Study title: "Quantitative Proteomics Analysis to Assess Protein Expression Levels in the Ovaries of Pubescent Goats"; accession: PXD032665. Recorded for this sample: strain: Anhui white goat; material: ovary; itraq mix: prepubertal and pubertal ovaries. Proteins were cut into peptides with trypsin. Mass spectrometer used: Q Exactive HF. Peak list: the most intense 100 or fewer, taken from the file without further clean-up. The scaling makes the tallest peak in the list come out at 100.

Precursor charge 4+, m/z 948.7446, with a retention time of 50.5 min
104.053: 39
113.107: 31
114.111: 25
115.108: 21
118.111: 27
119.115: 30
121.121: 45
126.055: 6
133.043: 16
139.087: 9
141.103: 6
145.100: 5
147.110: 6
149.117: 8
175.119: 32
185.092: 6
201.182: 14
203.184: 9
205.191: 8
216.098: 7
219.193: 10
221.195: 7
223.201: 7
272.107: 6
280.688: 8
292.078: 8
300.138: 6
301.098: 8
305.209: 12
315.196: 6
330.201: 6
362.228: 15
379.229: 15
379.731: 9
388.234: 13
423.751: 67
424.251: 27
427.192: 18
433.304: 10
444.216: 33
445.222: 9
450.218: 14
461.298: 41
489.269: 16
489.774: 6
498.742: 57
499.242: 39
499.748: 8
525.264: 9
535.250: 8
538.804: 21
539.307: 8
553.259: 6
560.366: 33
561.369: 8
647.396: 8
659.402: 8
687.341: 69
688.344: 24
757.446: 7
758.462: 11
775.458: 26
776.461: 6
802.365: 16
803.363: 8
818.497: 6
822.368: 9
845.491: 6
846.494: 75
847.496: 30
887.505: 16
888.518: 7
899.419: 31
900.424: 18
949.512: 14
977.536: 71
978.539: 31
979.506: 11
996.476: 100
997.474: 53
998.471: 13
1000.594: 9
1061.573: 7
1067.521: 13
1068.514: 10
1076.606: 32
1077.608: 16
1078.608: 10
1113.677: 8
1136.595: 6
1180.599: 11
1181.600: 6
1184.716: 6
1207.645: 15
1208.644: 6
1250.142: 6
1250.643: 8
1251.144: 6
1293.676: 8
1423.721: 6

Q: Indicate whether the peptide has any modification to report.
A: Yes (an iTRAQ 8-plex tag on the N-terminus, carbamidomethylation on C10 and an iTRAQ 8-plex tag on K16).

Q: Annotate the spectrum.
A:
| m/z | ion |
|---|---|
| 104.05 | imm M |
| 113.11 | reporter |
| 114.11 | reporter |
| 115.11 | reporter |
| 118.11 | reporter |
| 119.12 | reporter |
| 121.12 | reporter |
| 133.04 | imm C(cam) |
| 175.12 | y(1) |
| 185.09 | int SP |
| 216.10 | int SQ |
| 292.08 | int MC(cam) |
| 362.23 | b(1) |
| 427.19 | y(4)-NH3 |
| 433.30 | a(2) |
| 444.22 | y(4) |
| 445.22 | y(4) isotope |
| 450.22 | y(9) 2+ |
| 461.30 | b(2) |
| 498.74 | y(10) 2+ |
| 499.24 | y(10) 2+ isotope |
| 499.75 | y(10) 2+ 2nd isotope |
| 525.26 | y(11)-H2O 2+ |
| 553.26 | int PPDGSV |
| 560.37 | b(3) |
| 561.37 | b(3) isotope |
| 647.40 | b(4) |
| 659.40 | int PEK(itraq8) |
| 687.34 | y(7) |
| 688.34 | y(7) isotope |
| 757.45 | b(5)-H2O |
| 775.46 | b(5) |
| 776.46 | b(5) isotope |
| 802.37 | y(8) |
| 803.36 | y(8) isotope |
| 818.50 | a(6) |
| 846.49 | b(6) |
| 847.50 | b(6) isotope |
| 887.51 | int PEK(itraq8)VE |
| 899.42 | y(9) |
| 900.42 | y(9) isotope |
| 977.54 | b(7) |
| 978.54 | b(7) isotope |
| 996.48 | y(10) |
| 997.47 | y(10) isotope |
| 998.47 | y(10) 2nd isotope |
| 1000.59 | int PEK(itraq8)VEI |
| 1067.52 | y(11) |
| 1076.61 | b(8) |
| 1077.61 | b(8) isotope |
| 1078.61 | b(8) 2nd isotope |
| 1180.60 | y(12) |
| 1181.60 | y(12) isotope |
| 1207.65 | b(9) |
| 1208.64 | b(9) isotope |
| 1250.14 | b(18) 2+ |
| 1250.64 | b(18) 2+ isotope |
| 1251.14 | b(18) 2+ 2nd isotope |
| 1293.68 | y(13) |

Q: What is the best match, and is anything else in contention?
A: (itraq8)-GVVSQAMVMC(cam)ASSPEK(itraq8)VEILAPPDGSVPGDR
Match probability: 0.99

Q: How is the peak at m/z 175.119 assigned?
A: What appears at m/z 175.119 is y(1), namely the last residue (R), charge 1+.